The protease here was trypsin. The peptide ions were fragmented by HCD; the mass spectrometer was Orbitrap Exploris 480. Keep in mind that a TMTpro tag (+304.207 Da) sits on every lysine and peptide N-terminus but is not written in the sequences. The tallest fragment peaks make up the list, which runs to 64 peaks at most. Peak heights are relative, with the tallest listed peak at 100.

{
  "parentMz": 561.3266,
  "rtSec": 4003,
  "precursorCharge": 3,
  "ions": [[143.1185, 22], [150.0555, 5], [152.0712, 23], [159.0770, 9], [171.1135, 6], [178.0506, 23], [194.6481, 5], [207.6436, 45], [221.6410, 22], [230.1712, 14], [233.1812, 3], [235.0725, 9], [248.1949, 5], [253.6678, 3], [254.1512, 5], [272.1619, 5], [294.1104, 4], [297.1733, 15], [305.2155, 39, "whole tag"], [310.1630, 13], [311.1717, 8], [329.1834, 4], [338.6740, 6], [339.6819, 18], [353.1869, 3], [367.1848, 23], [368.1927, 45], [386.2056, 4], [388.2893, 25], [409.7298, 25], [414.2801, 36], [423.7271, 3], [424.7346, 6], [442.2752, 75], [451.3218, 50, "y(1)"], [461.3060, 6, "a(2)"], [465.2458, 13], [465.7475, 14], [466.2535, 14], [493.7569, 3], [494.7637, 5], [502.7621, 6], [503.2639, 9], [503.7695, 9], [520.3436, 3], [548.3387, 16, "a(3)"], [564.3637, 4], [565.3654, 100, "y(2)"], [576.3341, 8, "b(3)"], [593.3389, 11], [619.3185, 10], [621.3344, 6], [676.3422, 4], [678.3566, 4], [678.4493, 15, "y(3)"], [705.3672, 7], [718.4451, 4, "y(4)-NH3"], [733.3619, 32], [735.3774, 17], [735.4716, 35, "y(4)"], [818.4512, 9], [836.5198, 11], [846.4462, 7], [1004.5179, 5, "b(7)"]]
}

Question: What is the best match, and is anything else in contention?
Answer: SPSLEEGLNK, 0.99

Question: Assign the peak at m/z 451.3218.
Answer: The peak at m/z 451.3218 is the ion y(1), which here means the last residue (K), charge 1+.